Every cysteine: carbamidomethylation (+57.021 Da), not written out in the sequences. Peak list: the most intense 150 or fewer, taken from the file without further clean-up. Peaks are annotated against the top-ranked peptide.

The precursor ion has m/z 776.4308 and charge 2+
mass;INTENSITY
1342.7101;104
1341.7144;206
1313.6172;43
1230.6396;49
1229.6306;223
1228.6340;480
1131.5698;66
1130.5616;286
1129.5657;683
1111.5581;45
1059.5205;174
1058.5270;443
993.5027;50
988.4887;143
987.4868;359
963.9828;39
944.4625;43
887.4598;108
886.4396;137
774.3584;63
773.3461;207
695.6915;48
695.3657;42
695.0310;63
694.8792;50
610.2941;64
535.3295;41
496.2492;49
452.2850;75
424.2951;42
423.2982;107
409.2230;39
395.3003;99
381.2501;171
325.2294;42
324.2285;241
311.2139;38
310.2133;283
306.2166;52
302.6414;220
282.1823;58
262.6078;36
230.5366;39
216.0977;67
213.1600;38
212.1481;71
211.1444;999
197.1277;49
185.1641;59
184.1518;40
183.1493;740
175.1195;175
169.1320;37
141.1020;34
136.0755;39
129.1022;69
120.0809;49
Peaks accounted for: 175.1195 [y1 +R] | 409.2230 [y3 +SF] | 496.2492 [y4 +S] | 610.2941 [y5 +N] | 886.4396 [y7 +IY] | 987.4868 [y8 +T] | 1058.5270 [y9 +A] | 1129.5657 [y10 +A] | 1228.6340 [y11 +V] | 1341.7144 [y12 +I] | 211.1444 [b2 +LP] | 324.2285 [b3 +I] | 423.2982 [b4 +V] | 1111.5581 [y10-H2O] | 306.2166 [b3-H2O] | 183.1493 [a2] | 395.3003 [a4] | 185.1641 [internal IV-CO] | 213.1600 [internal IV] | 310.2133 [internal PIV] | 381.2501 [internal PIVA] | 452.2850 [internal PIVAA] | 120.0809 [immonium F] | 136.0755 [immonium Y] | 184.1518 [a2 isotope] | 212.1481 [b2 isotope] | 311.2139 [internal PIV isotope] | 325.2294 [b3 isotope] | 988.4887 [y8 isotope] | 1130.5616 [y10 isotope] | 1131.5698 [y10 2nd isotope] | 1229.6306 [y11 isotope] | 1230.6396 [y11 2nd isotope] | 1342.7101 [y12 isotope]
Assignment: LPIVAATIYNSSFR
Confidence: 99%
Share of listed intensity explained: 80%
Bonds covered: 10 of 13
From protein: Citrate synthase (EmuJ_001028500, A0A068YK77)
Position in protein: 210-223
Protein's organism: Echinococcus multilocularis
Order taken from the database: L1-P2, I8-Y9, S12-F13

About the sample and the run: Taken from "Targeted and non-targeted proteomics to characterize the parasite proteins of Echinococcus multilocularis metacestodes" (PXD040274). The specimen is from Echinococcus multilocularis. The study characterises the proteome of in vitro grown Echinococcus multilocularis metacestodes, comparing vesicle tissue, vesicle fluid and conditioned culture medium, plus vesicle fluid from infected mice, and uses targeted proteomics to follow uptake of HA-tagged antigen B subunits. Conditions of this sample: material: metacestode vesicle tissue; method: nanoLC C18, Q Exactive, data-dependent label-free. Protein cleavage by trypsin. Acquired with HCD fragmentation.